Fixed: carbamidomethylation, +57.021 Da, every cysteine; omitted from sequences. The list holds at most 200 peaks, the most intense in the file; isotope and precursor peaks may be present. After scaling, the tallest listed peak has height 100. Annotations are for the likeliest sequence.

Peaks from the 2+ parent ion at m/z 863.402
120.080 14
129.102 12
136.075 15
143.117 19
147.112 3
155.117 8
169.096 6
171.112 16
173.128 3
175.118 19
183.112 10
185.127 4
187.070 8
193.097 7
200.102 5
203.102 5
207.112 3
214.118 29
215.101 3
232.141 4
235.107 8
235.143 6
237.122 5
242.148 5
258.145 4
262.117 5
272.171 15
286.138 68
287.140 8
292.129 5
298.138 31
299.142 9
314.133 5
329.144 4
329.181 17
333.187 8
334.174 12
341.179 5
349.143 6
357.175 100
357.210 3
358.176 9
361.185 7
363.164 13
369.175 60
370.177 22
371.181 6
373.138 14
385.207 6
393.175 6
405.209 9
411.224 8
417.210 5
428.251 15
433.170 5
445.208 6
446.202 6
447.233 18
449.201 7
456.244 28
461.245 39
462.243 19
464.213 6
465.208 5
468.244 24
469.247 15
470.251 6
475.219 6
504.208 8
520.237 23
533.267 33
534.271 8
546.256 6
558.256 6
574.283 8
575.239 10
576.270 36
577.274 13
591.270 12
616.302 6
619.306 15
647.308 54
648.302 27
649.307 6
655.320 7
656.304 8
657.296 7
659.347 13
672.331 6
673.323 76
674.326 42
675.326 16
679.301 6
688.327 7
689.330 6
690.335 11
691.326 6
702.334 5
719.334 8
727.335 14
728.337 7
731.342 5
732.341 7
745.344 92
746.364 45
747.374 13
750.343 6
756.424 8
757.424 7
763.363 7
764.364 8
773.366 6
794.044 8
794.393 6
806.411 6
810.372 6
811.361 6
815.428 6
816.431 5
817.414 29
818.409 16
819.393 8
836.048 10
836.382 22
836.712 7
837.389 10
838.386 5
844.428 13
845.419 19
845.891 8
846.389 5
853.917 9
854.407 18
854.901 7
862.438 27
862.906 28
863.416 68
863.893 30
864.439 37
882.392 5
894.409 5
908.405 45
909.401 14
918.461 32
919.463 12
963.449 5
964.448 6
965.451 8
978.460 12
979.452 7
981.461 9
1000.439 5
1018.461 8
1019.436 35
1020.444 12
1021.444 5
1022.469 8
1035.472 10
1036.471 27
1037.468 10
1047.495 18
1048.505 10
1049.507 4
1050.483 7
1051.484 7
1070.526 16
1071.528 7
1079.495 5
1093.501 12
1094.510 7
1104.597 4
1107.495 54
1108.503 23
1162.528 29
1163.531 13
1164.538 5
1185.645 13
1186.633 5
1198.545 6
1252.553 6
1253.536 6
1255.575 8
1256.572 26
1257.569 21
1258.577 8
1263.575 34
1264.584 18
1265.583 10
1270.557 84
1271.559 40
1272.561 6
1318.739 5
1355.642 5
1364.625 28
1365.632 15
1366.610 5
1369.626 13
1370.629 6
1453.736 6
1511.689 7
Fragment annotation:
175.118,y(1)
333.187,y(3)
447.233,y(5)
576.270,y(6)
647.308,y(7)
817.414,y(9)
918.461,y(10)
1047.495,y(11)
1162.528,y(12)
1263.575,y(13)
1364.625,y(14)
1511.689,y(15)
214.118,b(2)
361.185,b(3)
558.256,y(6)-H2O
445.208,b(4)-NH3
546.256,b(5)-NH3
862.906,p++
242.148,AVA internal
357.175,VAEG internal
363.164,NFT internal
464.213,NFTT internal
120.080,Imm-F
358.176,VAEG internal iso1
577.274,y(6) iso1
863.416,p++ iso1
919.463,y(10) iso1
1048.505,y(11) iso1
1049.507,y(11) iso2
1163.531,y(12) iso1
1164.538,y(12) iso2
1264.584,y(13) iso1
1265.583,y(13) iso2
1365.632,y(14) iso1
Candidate: VNFTTDETAVAEGGSAR via the M+1 peak
Estimated confidence: very likely, 85%
Also possible: none
Mods: none; Formula: C71H113N21O29; Calculated mass: 1723.8013 Da; Matched intensity: 24%; Observed mass: 1724.789 Da (M+1 peak); Residues the ladder does not order: V1-N2, A9-V10, S15-A16

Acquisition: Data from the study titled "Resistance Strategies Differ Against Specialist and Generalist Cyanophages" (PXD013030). Sample conditions: organism: Synechococcus; treatment: cyanophage infection. Peptides were generated by digestion with trypsin. Run on Q Exactive, fragmented with HCD.